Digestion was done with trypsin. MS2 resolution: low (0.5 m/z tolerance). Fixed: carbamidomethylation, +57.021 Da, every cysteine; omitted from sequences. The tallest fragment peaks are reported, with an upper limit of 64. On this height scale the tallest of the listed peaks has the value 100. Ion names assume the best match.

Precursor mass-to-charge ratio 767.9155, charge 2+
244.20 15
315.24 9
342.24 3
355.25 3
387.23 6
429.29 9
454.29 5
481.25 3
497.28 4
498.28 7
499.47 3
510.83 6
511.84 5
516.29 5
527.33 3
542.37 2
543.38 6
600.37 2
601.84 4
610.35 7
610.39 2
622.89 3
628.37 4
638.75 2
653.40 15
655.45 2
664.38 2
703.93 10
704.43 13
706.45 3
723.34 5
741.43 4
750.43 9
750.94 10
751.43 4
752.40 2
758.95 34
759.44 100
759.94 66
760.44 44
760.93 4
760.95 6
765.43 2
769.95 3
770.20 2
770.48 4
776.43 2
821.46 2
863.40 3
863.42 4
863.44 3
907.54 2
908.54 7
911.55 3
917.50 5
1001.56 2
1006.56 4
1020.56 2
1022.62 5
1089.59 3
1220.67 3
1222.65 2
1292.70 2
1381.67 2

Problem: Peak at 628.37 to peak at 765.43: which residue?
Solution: gap=137.06; residue=histidine (H); residue mass=137.06

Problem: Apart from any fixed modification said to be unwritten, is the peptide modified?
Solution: No, there is none to report.

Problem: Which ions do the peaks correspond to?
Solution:
244.20 y2 +PK
315.24 y3 +A
429.29 y4 +N
542.37 y5 +I
655.45 y6 +I
770.48 y7 +D
454.29 y8++ +H
510.83 y9++ +L
653.40 y12++ +GLD
703.93 y13++ +T
628.37 b6
765.43 b7 +H
1220.67 b11
497.28 b5-H2O
498.28 b5-NH3
610.35 b6-H2O
863.42 b8-NH3
1089.59 b10-NH3
758.95 precursor-H2O++
499.47 b5-NH3 isotope

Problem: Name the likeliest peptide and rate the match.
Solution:
  QTGLDLHDIINAPK | 99%

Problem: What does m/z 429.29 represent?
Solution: The signal at m/z 429.29 corresponds to y4, namely the last 4 residues (NAPK), charge 1+.

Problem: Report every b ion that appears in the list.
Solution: b6, b7 and b11.

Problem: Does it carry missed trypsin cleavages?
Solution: There are none.